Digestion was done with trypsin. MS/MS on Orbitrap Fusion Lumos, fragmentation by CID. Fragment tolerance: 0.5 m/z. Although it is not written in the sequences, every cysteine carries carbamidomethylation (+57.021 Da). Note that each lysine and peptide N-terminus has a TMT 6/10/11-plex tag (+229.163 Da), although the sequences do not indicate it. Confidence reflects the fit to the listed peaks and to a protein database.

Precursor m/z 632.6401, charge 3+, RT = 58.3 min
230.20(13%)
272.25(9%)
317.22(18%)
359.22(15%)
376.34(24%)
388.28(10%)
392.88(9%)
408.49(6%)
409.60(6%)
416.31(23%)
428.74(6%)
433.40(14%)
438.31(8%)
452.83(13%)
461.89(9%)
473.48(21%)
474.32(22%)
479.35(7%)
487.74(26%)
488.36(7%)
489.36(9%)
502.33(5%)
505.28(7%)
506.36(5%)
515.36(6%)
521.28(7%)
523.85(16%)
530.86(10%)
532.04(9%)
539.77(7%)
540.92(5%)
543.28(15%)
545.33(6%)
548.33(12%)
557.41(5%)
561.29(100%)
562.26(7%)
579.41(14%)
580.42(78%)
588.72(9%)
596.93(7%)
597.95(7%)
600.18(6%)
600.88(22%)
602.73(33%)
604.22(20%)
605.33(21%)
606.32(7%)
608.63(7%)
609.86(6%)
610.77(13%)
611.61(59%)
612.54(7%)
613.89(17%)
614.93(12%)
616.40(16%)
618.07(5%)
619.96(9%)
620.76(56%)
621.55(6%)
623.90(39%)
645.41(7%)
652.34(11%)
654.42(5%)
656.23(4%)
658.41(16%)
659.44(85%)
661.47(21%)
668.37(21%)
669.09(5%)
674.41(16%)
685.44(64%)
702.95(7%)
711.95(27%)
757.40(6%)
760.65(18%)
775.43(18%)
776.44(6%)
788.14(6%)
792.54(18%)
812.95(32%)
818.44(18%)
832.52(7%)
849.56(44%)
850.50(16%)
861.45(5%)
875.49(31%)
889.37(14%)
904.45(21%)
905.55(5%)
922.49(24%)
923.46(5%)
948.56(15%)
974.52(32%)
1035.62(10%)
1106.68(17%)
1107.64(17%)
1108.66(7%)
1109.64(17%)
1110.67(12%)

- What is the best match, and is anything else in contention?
  GEELCGVM(ox)TISDSPR
Chance of being right: 99%

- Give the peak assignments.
  272.25: y2
359.22: y3
388.28: a2 or y7++
416.31: b2
461.89: y8++
474.32: y4
487.74: b7++
539.77: y10++
543.28: y5-H2O
545.33: b3
561.29: y5
562.26: y5 iso1
619.96: y11++
658.41: b4
659.44: b10-H2O++
668.37: b10++
674.41: y6
702.95: b11-H2O++
711.95: b11++
757.40: y7-H2O
775.43: y7
776.44: y7 iso1
812.95: b13++
818.44: b5
861.45: b14++
875.49: b6
922.49: y8
923.46: y8 iso1
974.52: b7

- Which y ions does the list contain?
  y2, y3, y4, y5, y6, y7, y8, y10 and y11.

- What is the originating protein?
  Caspase-8 (CASP8, Q14790), residues 199 to 213.

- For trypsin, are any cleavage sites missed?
  The peptide contains none.

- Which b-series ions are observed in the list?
  b2, b3, b4, b5, b6, b7, b10, b11, b13 and b14.